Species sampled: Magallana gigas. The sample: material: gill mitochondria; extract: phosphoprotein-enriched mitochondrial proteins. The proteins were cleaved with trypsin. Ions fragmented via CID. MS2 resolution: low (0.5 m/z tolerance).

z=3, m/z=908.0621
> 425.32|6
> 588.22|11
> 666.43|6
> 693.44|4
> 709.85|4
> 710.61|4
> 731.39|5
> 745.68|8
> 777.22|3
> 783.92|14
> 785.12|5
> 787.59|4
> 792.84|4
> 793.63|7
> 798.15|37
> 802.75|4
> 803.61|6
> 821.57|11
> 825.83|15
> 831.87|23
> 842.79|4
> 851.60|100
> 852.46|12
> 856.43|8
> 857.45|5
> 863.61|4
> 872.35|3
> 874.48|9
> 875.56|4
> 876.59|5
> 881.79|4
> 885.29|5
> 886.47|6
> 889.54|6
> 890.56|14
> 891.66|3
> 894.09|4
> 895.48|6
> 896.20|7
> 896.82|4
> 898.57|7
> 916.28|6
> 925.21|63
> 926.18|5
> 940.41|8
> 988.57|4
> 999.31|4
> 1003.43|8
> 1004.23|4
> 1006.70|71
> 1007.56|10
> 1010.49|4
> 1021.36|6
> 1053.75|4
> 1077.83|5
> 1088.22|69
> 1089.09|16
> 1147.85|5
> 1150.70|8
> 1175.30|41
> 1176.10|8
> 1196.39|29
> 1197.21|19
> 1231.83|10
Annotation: [(731.39, "y7"), (988.57, "y9 +EK"), (666.43, "y12^2 +NND"), (709.85, "y13^2 +S"), (745.68, "y14^2 +A"), (851.60, "y16^2 +PD"), (925.21, "y17^2 +F"), (1006.70, "y18^2 +Y"), (1088.22, "y19^2 +Y"), (1175.30, "y20^2 +C(pam)"), (783.92, "y20^3"), (1231.83, "y21^2 +L"), (821.57, "y21^3"), (874.48, "b6"), (1021.36, "b7 +F"), (856.43, "b6-H2O"), (1003.43, "b7-H2O"), (857.45, "b6-H2O M+1"), (875.56, "b6 M+1"), (1004.23, "b7-H2O M+1")]
Putative IDs: {"EMLC(pam)YYFPDASNNDEKSPVSEGR": "fair, 75%", "another sequence or form": "speculative, 25%"}
Measured neutral mass: 2721.164 Da